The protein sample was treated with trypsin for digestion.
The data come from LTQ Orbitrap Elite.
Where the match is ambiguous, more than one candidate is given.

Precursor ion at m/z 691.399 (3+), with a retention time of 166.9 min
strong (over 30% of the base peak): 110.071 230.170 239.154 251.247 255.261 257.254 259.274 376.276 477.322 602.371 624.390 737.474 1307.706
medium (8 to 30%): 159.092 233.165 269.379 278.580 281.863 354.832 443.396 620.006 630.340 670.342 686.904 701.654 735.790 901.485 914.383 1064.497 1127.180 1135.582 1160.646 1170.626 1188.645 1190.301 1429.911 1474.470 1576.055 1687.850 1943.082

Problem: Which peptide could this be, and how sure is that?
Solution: [+229.1629]-REDITGISSFIFTK[+229.1629] (99%)

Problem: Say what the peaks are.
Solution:
- 230.170: tag ion
- 624.390: y(3)
- 737.474: y(4)
- 477.322: y(2)
- 376.276: y(1)
- 1170.626: b(9)-H2O
- 630.340: b(3)
- 1188.645: b(9)
- 901.485: b(6)
- 1160.646: a(9)

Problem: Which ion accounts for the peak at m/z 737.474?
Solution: At m/z 737.474 the ion is y(4), which denotes the last 4 residues (IFTK), charge 1+.

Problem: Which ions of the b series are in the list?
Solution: b3, b6 and b9.

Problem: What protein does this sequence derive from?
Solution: Lethal(2) giant larvae protein (MGAL_10B072131, A0A8B6C4P6), residues 567 to 580.

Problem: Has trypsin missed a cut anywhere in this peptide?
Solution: missed=1; after R1.